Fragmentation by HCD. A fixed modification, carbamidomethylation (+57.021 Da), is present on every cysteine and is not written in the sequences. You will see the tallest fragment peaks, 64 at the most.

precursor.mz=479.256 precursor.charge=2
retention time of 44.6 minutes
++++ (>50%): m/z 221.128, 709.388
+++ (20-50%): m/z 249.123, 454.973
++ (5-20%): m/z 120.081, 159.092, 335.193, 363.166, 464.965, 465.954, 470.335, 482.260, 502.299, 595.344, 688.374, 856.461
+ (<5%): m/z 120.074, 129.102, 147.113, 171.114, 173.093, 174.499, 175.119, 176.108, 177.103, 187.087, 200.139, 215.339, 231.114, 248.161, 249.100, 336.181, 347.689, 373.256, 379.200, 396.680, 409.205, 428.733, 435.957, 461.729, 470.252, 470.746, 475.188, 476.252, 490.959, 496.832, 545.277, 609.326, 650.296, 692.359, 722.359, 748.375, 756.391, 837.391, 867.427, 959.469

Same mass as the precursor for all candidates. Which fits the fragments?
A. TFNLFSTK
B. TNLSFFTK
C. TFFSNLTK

TFNLFSTK, choice A. Matching the b and y ions to the spectrum gives 11 for A, 4 for B and 6 for C.

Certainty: almost certain
Labelled peaks: y6 = 709.388, a2 = 221.128, b2 = 249.123, y4 = 482.260, y5 = 595.344, Imm-F = 120.081, y7 = 856.461, y3 = 335.193, b3 = 363.166, p-H2O 2+ = 470.252, y1 = 147.113, y6-NH3 = 692.359, b4 = 476.252, y7 2+ = 428.733, y1-H2O = 129.102, p-NH3 2+ = 470.746, y2 = 248.161, b2-H2O = 231.114